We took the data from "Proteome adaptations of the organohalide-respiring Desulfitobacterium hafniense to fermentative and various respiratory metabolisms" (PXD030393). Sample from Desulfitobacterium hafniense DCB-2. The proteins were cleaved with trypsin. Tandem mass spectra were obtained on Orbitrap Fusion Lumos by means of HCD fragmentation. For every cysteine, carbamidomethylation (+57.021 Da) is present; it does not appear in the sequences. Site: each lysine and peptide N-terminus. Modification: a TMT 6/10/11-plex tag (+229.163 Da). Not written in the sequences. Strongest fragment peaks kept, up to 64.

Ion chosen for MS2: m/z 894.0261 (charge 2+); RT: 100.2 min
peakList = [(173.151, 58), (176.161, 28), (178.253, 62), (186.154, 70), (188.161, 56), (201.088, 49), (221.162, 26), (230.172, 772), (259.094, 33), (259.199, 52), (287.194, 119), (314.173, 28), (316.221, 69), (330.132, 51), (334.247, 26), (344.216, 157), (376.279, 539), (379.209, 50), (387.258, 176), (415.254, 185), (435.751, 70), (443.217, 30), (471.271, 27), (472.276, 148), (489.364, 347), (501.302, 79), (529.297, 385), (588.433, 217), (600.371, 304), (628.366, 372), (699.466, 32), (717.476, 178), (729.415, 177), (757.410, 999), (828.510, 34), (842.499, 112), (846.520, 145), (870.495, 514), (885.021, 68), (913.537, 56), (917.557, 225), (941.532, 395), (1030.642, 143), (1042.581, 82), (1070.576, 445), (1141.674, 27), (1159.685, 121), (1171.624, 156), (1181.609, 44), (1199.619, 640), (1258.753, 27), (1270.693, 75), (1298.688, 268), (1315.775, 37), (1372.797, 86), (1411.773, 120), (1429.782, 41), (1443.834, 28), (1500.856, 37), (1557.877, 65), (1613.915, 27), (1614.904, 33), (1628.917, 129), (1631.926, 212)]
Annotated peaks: y1 376.279; y2 489.364; y3 588.433; y4 717.476; y5 846.520; y6 917.557; y7 1030.642; y8 1159.685; y9 1258.753; y10 1315.775; y11 1372.797; y12 1443.834; y13 1500.856; b1 287.194; b2 344.216; b3 415.254; b4 472.276; b5 529.297; b6 628.366; b7 757.410; b8 870.495; b9 941.532; b10 1070.576; b11 1199.619; b12 1298.688; b13 1411.773; y4-H2O 699.466; y5-H2O 828.510; y8-H2O 1141.674; b11-H2O 1181.609; a1 259.199; a2 316.221; a3 387.258; a5 501.302; a6 600.371; a7 729.415; a8 842.499; a9 913.537; a10 1042.581; a11 1171.624; a12 1270.693; p-H2O(2+) 885.021; AE internal 201.088; EE internal 259.094; ELA internal 314.173; AEE internal 330.132; ELAE internal 443.217; whole tag 230.172
Call: GGAGGVELAEEVLK [near certain, 99%]
Theoretical neutral mass: 1786.0242 Da
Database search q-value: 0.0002
Protein: Formate--tetrahydrofolate ligase 2 (fhs2, Q24ZZ8)
Position in protein: 415-428
Observed mass: 1786.038 Da
Order taken from the database: none